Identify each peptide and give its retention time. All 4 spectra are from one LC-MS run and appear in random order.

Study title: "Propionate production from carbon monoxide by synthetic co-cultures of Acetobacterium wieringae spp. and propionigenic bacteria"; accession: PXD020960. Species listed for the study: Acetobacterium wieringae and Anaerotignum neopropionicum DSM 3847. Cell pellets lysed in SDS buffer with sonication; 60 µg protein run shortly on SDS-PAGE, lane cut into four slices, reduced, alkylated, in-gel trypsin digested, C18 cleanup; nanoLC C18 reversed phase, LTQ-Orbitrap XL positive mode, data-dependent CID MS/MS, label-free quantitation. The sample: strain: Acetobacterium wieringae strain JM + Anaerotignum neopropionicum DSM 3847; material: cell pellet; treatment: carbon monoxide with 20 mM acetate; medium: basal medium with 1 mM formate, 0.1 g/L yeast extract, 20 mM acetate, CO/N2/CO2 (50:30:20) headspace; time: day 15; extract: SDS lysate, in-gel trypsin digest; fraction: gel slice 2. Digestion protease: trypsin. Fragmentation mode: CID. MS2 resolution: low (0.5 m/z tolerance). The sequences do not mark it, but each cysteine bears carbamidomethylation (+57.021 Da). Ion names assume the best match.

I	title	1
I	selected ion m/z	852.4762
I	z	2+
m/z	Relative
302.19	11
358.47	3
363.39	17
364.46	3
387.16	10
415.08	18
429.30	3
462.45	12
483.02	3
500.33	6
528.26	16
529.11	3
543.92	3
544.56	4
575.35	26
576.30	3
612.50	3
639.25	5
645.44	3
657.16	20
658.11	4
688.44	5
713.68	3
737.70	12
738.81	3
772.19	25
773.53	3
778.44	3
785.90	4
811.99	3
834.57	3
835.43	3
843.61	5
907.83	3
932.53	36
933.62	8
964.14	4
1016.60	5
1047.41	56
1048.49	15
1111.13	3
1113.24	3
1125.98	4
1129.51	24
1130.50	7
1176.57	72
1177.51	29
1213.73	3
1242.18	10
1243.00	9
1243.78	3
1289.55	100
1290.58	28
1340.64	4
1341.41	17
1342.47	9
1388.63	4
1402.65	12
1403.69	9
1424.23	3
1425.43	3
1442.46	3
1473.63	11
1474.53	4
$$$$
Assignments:
- 1289.55: y(11)
- 1176.57: y(10)
- 1047.41: y(9)
- 932.53: y(8)
- 1177.51: y(10) 13C
- 1290.58: y(11) 13C
- 575.35: y(5)
- 772.19: b(7)
- 1129.51: b(10)
- 657.16: b(6)
- 415.08: b(4)
- 363.39: y(3)
- 528.26: b(5)
- 1048.49: y(9) 13C
- 462.45: y(4)
- 1402.65: y(12)
- 737.70: y(13)++
- 302.19: b(3)
- 1473.63: y(13)
- 387.16: a(4)
- 1403.69: y(12) 13C
- 933.62: y(8) 13C
- 1130.50: b(10) 13C
- 500.33: a(5)
- 843.61: parent-H2O++
- 639.25: b(6)-H2O
- 1016.60: b(9)
- 688.44: y(6)
- 1474.53: y(13) 13C
- 658.11: b(6) 13C
- 529.11: b(5) 13C
- 576.30: y(5) 13C
- 835.43: y(7)
- 645.44: y(11)++
- 364.46: y(3) 13C
Best hit: MVAILEDPFILVTDK
Conf.: 90%
Other candidates: none close
Eluted at 56.2 min

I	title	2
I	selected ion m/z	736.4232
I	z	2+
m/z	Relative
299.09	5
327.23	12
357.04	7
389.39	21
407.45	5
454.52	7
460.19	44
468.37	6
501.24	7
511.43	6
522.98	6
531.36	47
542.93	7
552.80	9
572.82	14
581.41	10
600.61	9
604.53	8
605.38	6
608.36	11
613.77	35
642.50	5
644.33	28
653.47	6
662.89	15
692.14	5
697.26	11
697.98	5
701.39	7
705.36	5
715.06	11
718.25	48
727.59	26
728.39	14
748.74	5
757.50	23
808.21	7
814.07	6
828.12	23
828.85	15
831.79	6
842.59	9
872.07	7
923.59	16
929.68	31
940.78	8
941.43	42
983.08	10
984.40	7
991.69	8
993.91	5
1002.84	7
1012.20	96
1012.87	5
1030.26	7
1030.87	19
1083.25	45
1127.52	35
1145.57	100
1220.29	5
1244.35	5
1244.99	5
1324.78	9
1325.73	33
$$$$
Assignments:
- 1145.57: y(11)
- 531.36: y(5)
- 460.19: y(4)
- 941.43: b(10)
- 1325.73: b(14)
- 929.68: y(9)
- 644.33: y(6) or b(7)
- 727.59: parent-H2O++
- 757.50: y(7)
- 389.39: y(3)
- 1030.87: y(10)
- 923.59: b(10)-H2O
- 327.23: b(4)
- 697.26: b(8)-H2O
- 299.09: a(4)
Best hit: GGLVDTTALLAALEK
Conf.: 99%
Other candidates: none close
Eluted at 50.4 min

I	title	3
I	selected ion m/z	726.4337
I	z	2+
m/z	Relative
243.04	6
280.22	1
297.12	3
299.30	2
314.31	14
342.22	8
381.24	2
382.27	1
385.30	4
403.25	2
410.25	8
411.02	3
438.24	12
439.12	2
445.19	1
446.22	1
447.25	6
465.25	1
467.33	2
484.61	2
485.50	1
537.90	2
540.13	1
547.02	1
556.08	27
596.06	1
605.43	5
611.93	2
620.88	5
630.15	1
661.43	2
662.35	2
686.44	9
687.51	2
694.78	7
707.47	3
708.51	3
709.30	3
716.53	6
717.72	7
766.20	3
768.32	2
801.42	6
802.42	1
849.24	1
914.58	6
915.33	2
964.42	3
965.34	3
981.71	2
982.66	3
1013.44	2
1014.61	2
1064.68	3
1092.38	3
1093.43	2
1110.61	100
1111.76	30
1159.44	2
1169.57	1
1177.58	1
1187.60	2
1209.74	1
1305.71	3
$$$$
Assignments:
- 1110.61: y(10)
- 1111.76: y(10) 13C
- 556.08: y(10)++
- 314.31: a(4)
- 686.44: y(6)
- 342.22: b(4)
- 243.04: b(3)
- 801.42: y(7)
- 914.58: y(8)
- 605.43: y(11)++
- 1064.68: b(11)
- 687.51: y(6) 13C
- 1177.58: b(12)
- 802.42: y(7) 13C
Best hit: AGNVPVIDANILKK
Conf.: 99%
Other candidates: none close
Eluted at 30.1 min

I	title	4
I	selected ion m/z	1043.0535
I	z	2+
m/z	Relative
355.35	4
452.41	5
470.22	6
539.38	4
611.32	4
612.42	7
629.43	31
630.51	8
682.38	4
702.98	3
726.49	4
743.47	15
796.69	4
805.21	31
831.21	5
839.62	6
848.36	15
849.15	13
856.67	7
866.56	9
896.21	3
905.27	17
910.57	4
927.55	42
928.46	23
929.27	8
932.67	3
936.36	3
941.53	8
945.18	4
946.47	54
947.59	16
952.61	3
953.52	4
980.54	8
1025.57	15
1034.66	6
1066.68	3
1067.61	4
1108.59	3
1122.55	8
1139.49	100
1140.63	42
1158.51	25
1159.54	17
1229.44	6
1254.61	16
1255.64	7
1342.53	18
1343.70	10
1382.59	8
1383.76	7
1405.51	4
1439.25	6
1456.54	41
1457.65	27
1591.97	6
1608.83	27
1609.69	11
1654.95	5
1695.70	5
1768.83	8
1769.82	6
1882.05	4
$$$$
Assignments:
- 1139.49: y(11)
- 946.47: b(8)
- 1140.63: y(11) 13C
- 927.55: y(9)
- 1456.54: b(13)
- 629.43: y(6)
- 805.21: y(15)++
- 1457.65: b(13) 13C
- 1608.83: y(15)
- 1158.51: b(10)
- 1342.53: b(12)
- 905.27: y(17)++
- 1159.54: b(10) 13C
- 947.59: b(8) 13C
- 1254.61: y(12)
- 743.47: y(7)
- 848.36: y(16)++
- 1025.57: b(9)-H2O or y(10)-NH3
- 1609.69: y(15) 13C
- 1343.70: b(12) 13C
- 941.53: b(17)++
- 630.51: y(6) 13C
- 1122.55: y(11)-NH3
- 1768.83: b(16)
- 1382.59: y(13)
- 612.42: y(6)-NH3
- 1255.64: y(12) 13C
- 856.67: y(8)
- 1383.76: y(13) 13C
- 1769.82: b(16) 13C
- 1229.44: b(11)
- 1654.95: b(15)
- 1695.70: y(16)
- 1882.05: b(17)
- 611.32: y(6)-H2O
- 910.57: y(9)-NH3
- 726.49: y(7)-NH3
- 952.61: y(18)-H2O++
Best hit: YLLSPEKDPDALNPTNLGK
Conf.: 99%
Other candidates: none close
Eluted at 33.2 min